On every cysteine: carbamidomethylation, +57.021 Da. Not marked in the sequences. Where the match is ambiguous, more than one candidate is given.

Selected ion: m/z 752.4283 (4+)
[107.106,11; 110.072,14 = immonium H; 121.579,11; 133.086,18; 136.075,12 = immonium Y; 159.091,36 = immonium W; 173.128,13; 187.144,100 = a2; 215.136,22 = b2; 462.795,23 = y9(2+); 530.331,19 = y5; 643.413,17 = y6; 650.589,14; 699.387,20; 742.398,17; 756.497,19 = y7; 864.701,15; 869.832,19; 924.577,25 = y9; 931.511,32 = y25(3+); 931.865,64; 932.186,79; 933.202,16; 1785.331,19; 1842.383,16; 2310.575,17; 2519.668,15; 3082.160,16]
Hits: {"TLWINRITAASQEHGLKYPALIGNLVK": "uncertain, 60%"}
Observed mass: 3005.684 Da

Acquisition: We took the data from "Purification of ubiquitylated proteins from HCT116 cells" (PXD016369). In terms of species, the sample is from Homo sapiens. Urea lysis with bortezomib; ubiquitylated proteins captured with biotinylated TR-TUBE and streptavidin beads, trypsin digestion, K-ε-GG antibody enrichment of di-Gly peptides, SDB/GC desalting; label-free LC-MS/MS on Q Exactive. Sample conditions: strain: HCT116; material: cells; health: colon carcinoma; treatment: untreated; dose: 0 M; time: 0 min; extract: di-Gly peptide enrichment of TUBE-captured ubiquitylated proteins. The proteins had been digested by trypsin. For these measurements the instrument was Q Exactive.